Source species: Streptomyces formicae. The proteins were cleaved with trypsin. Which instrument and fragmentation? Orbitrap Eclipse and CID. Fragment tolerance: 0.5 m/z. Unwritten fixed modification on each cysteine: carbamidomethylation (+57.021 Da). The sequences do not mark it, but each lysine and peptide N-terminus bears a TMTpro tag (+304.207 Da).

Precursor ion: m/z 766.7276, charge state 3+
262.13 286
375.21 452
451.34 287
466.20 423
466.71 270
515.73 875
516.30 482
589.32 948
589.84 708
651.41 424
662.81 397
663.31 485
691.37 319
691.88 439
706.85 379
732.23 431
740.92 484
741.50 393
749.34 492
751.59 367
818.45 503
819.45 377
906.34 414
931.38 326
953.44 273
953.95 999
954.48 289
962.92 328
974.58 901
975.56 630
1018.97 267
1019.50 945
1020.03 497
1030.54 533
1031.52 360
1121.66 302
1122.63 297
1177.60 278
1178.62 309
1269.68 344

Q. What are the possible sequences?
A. DNPQGDVFFGVDNTLLSR
Certainty: very high
Competing matches: -

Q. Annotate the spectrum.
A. 589.32: y5, 1019.50: b16++, 974.58: y9, 975.56: y9 isotope, 1030.54: b7, 818.45: y7, 663.31: b9++, 740.92: b11++, 375.21: y3, 906.34: b14++, 1031.52: b7 isotope, 962.92: b15++, 931.38: b6, 691.37: b10++, 1121.66: y10, 262.13: y2, 1177.60: b8, 953.44: b15-H2O++, 466.71: b6++